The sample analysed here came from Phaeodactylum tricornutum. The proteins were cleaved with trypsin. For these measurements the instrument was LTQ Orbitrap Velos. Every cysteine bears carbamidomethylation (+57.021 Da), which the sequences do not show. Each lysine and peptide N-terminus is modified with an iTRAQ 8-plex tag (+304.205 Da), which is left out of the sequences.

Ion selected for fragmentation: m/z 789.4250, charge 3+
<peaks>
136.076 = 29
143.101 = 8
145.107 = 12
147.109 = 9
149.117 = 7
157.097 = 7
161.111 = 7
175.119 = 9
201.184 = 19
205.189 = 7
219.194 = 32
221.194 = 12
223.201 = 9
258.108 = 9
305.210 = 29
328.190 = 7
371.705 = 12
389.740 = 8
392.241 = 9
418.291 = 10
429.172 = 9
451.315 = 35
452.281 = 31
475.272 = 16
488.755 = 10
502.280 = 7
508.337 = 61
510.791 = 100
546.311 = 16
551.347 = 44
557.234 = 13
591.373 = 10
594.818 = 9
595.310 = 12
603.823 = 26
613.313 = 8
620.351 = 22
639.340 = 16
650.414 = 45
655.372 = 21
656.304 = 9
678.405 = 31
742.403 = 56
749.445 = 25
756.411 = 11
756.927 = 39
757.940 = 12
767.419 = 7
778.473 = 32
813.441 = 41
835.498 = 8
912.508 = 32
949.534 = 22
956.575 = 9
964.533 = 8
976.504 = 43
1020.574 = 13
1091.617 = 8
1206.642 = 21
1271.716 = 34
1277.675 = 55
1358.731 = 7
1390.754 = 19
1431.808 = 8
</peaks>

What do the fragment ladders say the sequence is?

A neutral mass of 2365.253 Da follows from the precursor at m/z 789.4250 with charge 3+.

From a start of water plus a proton (19.018), the y ions read from the C-terminal end:
y1 451.315: +432.297 = K(+304.21)
y2 508.337: +57.022 = G
y3 655.372: +147.035 = M(+15.99)
y4 742.403: +87.031 = S
y5 813.441: +71.038 = A
y6 976.504: +163.063 = Y
From the final y ion to the full peptide (MH+): 1389.76 = residues not identified by this step

b series, reading in from the N-terminus, initial value a proton (1.007):
b1 452.281: +451.274 = F with the terminal +304.21
b2 551.347: +99.066 = V
b3 650.414: +99.067 = V
b4 778.473: +128.059 = Q
b5 835.498: +57.025 = G
b6 949.534: +114.036 = N
b7 1020.574: +71.040 = A
b8 1091.617: +71.043 = A
b9 1206.642: +115.025 = D
b10 1277.675: +71.033 = A
b11 1390.754: +113.079 = L/I

The peptide in the match is FVVQGNAADAIYASM[+15.9949]GK, at 2365.256 Da by calculation. Note that the steps do not separate L from I.

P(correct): 99%
Assigned peaks: Y immonium (136.076), int AAD (258.108), whole tag (305.210), y3++ (328.190), y4++ (371.705), y1 (451.315), b1 (452.281), y6++ (488.755), y2 (508.337), b2 (551.347), y3-CH4SO (591.373), b3 (650.414), y3 (655.372), y4-CH4SO (678.405), y4 (742.403), y5-CH4SO (749.445), b4 (778.473), y5 (813.441), b5 (835.498), y6-CH4SO (912.508), b6 (949.534), y6 (976.504), b7 (1020.574), b8 (1091.617), b9 (1206.642), b10 (1277.675), b11 (1390.754)